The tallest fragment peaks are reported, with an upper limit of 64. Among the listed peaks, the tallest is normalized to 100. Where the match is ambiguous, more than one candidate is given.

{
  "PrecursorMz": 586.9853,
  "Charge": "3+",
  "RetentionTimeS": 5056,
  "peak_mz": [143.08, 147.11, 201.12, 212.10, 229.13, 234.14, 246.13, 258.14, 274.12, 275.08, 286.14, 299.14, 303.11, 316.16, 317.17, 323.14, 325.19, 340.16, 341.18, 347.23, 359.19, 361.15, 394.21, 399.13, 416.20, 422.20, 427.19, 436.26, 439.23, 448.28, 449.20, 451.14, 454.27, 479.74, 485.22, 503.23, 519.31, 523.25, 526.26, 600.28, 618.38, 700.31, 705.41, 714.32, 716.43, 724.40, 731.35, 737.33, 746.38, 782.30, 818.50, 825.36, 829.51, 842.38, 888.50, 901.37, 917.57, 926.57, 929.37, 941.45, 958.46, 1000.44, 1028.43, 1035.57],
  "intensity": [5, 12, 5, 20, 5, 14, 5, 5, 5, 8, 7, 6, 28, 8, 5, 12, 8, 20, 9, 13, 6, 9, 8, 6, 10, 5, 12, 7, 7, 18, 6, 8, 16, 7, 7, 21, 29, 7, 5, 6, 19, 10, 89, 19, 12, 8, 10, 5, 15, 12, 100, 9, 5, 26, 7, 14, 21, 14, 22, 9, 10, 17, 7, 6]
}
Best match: AAC(+57.02)LSPNQVISVATLSK
Estimated probability: 0.99
Modifications: carbamidomethylation on C3; Molecular formula: C75H131N21O25S; Monoisotopic mass: 1757.9346 Da; Bonds covered: 14 of 16; Source protein: Cytosol aminopeptidase domain-containing protein (g.27273, A0A1B6GLC1); Position in protein: 290-306; Precursor neutral mass: 1757.934 Da; Specificity: one end was not made by the enzyme; Order taken from the database: A1-C3
Marked peaks: 147.11 is y1, 234.14 is y2, 347.23 is y3, 448.28 is y4, 519.31 is y5, 618.38 is y6, 705.41 is y7, 818.50 is y8, 917.57 is y9, 303.11 is b3, 416.20 is b4, 503.23 is b5, 600.28 is b6, 714.32 is b7, 842.38 is b8, 941.45 is b9, 485.22 is b5-H2O, 825.36 is b8-NH3, 201.12 is internal LS, 212.10 is internal PN, 246.13 is internal C(+57.02)L-CO, 258.14 is internal SVA, 274.12 is internal C(+57.02)L, 299.14 is internal SPN, 340.16 is internal PNQ, 359.19 is internal SVAT, 361.15 is internal C(+57.02)LS, 427.19 is internal SPNQ, 439.23 is internal PNQV

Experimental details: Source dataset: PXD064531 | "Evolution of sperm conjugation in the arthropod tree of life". Digested with trypsin. Spectra from Orbitrap Fusion Lumos.